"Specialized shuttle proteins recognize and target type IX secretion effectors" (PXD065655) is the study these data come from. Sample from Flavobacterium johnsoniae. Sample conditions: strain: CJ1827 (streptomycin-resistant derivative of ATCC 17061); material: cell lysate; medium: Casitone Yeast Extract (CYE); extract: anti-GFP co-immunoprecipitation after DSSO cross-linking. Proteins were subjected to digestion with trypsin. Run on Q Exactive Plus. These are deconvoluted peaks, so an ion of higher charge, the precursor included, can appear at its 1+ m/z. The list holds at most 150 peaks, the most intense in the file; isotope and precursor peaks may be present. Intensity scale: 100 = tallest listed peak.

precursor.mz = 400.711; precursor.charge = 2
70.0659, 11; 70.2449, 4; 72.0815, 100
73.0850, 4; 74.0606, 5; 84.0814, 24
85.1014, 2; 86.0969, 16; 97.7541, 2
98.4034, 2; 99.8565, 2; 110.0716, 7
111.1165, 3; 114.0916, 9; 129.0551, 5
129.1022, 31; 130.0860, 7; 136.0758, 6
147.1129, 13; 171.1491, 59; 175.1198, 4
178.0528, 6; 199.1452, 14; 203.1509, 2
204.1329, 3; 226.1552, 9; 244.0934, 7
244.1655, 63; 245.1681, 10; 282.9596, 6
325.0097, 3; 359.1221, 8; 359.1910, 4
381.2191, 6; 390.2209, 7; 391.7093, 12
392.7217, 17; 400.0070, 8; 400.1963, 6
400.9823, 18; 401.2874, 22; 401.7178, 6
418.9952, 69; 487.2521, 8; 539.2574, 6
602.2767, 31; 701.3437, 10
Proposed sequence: VVDQDPK (near certain, 99%)
Modified residues: none; Chemical formula: C34H57N9O13; Share of listed intensity explained: 63%; Bonds covered: 6 of 6; From protein: alpha-L-fucosidase (BKM63_11305, A0A1J7C937); Protein positions: 272-278; Organism: Flavobacterium johnsoniae; Neutral mass: 799.407 Da
Fragment assignments: 70.0659 imm P, 72.0815 imm V, 73.0850 imm V M+1, 84.0814 imm K-NH3, 129.1022 y1-H2O, 130.0860 y1-NH3, 147.1129 y1, 171.1491 a2, 199.1452 b2, 226.1552 y2-H2O, 244.0934 internal-DQ, 244.1655 y2, 245.1681 y2 M+1, 359.1221 internal-DQD, 359.1910 y3, 391.7093 precursor-H2O 2+, 487.2521 y4, 602.2767 y5, 701.3437 y6